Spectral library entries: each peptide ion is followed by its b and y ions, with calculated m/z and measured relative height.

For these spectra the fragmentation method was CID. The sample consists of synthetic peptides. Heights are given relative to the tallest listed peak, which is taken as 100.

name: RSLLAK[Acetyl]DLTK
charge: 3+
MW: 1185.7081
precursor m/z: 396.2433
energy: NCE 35
147.113: 13.0 [y1]
235.658: 15.0 [b4++]
244.140: 3.0 [b2]
248.160: 19.0 [y2]
271.176: 16.0 [b5++]
323.692: 26.0 [y5++]
356.229: 57.0 [b6++]
357.224: 78.0 [b3]
359.211: 66.0 [y6++]
361.245: 9.0 [y3]
413.743: 7.0 [b7++]
415.753: 12.0 [y7++]
470.309: 100.0 [b4]
472.295: 4.0 [y8++]
476.271: 50.0 [y4]
515.811: 1.0 [y9++]
520.809: 66.0 [b9++]
541.346: 24.0 [b5]
646.377: 47.0 [y5]
711.451: 2.0 [b6]
717.414: 49.0 [y6]
826.478: 5.0 [b7]
939.562: 1.0 [b8]

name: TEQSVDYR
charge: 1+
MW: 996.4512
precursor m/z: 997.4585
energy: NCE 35
338.182: 100.0 [y2]
453.209: 4.0 [y3]
545.257: 4.0 [b5]
639.310: 7.0 [y5]
660.284: 1.0 [b6]
767.368: 53.0 [y6]
823.347: 4.0 [b7]
896.411: 4.0 [y7]

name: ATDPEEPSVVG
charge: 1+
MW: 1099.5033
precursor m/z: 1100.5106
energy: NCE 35
385.172: 11.0 [b4]
458.261: 8.0 [y5]
514.214: 6.0 [b5]
587.304: 3.0 [y6]
643.257: 40.0 [b6]
716.346: 1.0 [y7]
740.310: 4.0 [b7]
827.342: 9.0 [b8]
926.410: 57.0 [b9]
928.426: 3.0 [y9]
1025.479: 100.0 [b10]

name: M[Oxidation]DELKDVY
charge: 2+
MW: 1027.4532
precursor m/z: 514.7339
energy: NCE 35
182.081: 55.7 [y1]
263.070: 5.7 [b2]
281.150: 24.3 [y2]
374.663: 5.7 [b6++]
392.112: 10.0 [b3]
424.197: 68.6 [b7++]
505.196: 52.9 [b4]
524.271: 5.7 [y4]
633.291: 1.4 [b5]
637.356: 10.0 [y5]
748.318: 25.7 [b6]
766.398: 5.7 [y6]
847.387: 100.0 [b7]
881.425: 1.4 [y7]

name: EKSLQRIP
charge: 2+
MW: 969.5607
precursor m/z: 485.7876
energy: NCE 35
229.155: 9.5 [y2]
258.145: 17.5 [b2]
293.663: 7.9 [b5++]
313.703: 7.9 [y5++]
345.177: 14.3 [b3]
357.219: 31.7 [y6++]
371.714: 7.9 [b6++]
385.256: 46.0 [y3]
421.266: 34.9 [y7++]
428.256: 71.4 [b7++]
458.261: 23.8 [b4]
513.314: 14.3 [y4]
586.320: 3.2 [b5]
626.398: 23.8 [y5]
713.430: 100.0 [y6]
855.505: 11.1 [b7]

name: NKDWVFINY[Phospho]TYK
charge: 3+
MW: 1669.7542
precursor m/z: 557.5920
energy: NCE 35
243.145: 4.0 [b2]
272.629: 1.0 [b4++]
310.176: 4.0 [y2]
322.164: 9.0 [b5++]
327.630: 1.0 [y4++]
358.172: 9.0 [b3]
384.652: 15.0 [y5++]
395.698: 31.0 [b6++]
411.224: 12.0 [y3]
441.194: 77.0 [y6++]
452.240: 54.0 [b7++]
509.261: 18.0 [b8++]
514.728: 100.0 [y7++]
544.251: 9.0 [b4]
564.262: 2.0 [y8++]
630.776: 12.0 [b9++]
643.320: 74.0 [b5]
654.253: 18.0 [y4]
657.302: 7.0 [y9++]
681.300: 5.0 [b10++]
714.815: 7.0 [y10++]
762.832: 7.0 [b11++]
768.296: 84.0 [y5]
778.863: 6.0 [y11++]
790.388: 65.0 [b6]
881.380: 32.0 [y6]
903.472: 9.0 [b7]
1017.515: 1.0 [b8]
1028.449: 16.0 [y7]

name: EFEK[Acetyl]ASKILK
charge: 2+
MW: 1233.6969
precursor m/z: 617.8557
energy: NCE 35
260.197: 49.0 [y2]
277.118: 11.0 [b2]
294.708: 3.0 [y5++]
324.155: 3.0 [b5++]
330.226: 3.0 [y6++]
373.281: 30.0 [y3]
406.161: 5.0 [b3]
415.279: 30.0 [y7++]
431.719: 7.0 [b7++]
479.800: 48.0 [y8++]
488.261: 16.0 [b8++]
501.376: 28.0 [y4]
544.803: 15.0 [b9++]
553.334: 55.0 [y9++]
576.266: 26.0 [b4]
588.408: 76.0 [y5]
647.304: 15.0 [b5]
659.445: 90.0 [y6]
734.336: 11.0 [b6]
829.551: 54.0 [y7]
862.430: 28.0 [b7]
958.593: 64.0 [y8]
975.515: 73.0 [b8]
1088.599: 100.0 [b9]
1105.662: 9.0 [y9]

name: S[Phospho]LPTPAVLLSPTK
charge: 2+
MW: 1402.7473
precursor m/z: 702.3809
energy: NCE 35
281.090: 3.0 [b2]
345.213: 4.0 [y3]
432.245: 15.0 [y4]
463.289: 4.0 [y9++]
479.190: 3.0 [b4]
545.329: 4.0 [y5]
562.340: 100.0 [y11++]
658.413: 15.0 [y6]
746.348: 1.0 [b7]
757.482: 2.0 [y7]
925.572: 24.0 [y9]
972.517: 1.0 [b9]
1026.619: 6.0 [y10]
1059.549: 1.0 [b10]
1123.672: 19.0 [y11]

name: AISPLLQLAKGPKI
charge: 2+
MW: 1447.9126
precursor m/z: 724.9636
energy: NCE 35
260.197: 1.0 [y2]
272.160: 2.0 [b3]
357.250: 2.0 [y3]
414.271: 14.0 [y4]
482.297: 6.0 [b5]
484.319: 3.0 [y9++]
540.861: 2.0 [y10++]
542.366: 12.0 [y5]
589.387: 100.0 [y11++]
595.381: 10.0 [b6]
613.403: 11.0 [y6]
632.903: 99.0 [y12++]
659.416: 8.0 [b13++]
689.445: 3.0 [y13++]
836.524: 8.0 [b8]
854.546: 17.0 [y8]
907.561: 8.0 [b9]
967.630: 13.0 [y9]
1035.656: 3.0 [b10]
1080.714: 4.0 [y10]
1092.678: 3.0 [b11]
1177.767: 14.0 [y11]
1264.799: 7.0 [y12]

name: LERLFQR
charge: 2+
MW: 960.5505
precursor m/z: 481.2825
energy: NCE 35
175.119: 31.0 [y1]
243.134: 8.0 [b2]
303.178: 9.0 [y2]
330.197: 3.0 [b5++]
360.219: 100.0 [y5++]
394.227: 3.0 [b6++]
399.235: 19.0 [b3]
424.741: 10.0 [y6++]
450.246: 39.0 [y3]
512.319: 6.0 [b4]
563.330: 35.0 [y4]
659.388: 19.0 [b5]
719.431: 2.0 [y5]
787.446: 40.0 [b6]

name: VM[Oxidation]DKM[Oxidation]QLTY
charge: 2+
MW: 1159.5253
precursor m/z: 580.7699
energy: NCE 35
182.081: 7.0 [y1]
247.111: 6.0 [b2]
283.129: 35.0 [y2]
362.138: 4.0 [b3]
383.167: 2.0 [b6++]
396.213: 2.0 [y3]
400.205: 2.0 [y6++]
439.709: 17.0 [b7++]
490.233: 100.0 [b4]
524.271: 2.0 [y4]
531.236: 12.0 [y8++]
637.268: 3.0 [b5]
671.307: 2.0 [y5]
765.327: 8.0 [b6]
799.402: 3.0 [y6]
878.411: 48.0 [b7]
914.429: 18.0 [y7]
979.459: 7.0 [b8]

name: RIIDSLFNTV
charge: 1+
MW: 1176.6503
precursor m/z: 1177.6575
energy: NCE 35
383.277: 3.0 [b3]
498.303: 100.0 [b4]
585.336: 4.0 [b5]
698.420: 3.0 [b6]
845.488: 5.0 [b7]
959.531: 9.0 [b8]
1060.579: 11.0 [b9]

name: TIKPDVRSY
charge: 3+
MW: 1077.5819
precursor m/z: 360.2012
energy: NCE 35
182.081: 1.0 [y1]
215.139: 7.0 [b2]
269.113: 3.0 [y2]
278.160: 2.0 [b5++]
368.685: 3.0 [y6++]
405.745: 3.0 [b7++]
425.214: 8.0 [y3]
432.732: 100.0 [y7++]
440.287: 2.0 [b4]
449.261: 4.0 [b8++]
489.274: 49.0 [y8++]
524.283: 4.0 [y4]
555.314: 2.0 [b5]
639.310: 1.0 [y5]
736.362: 13.0 [y6]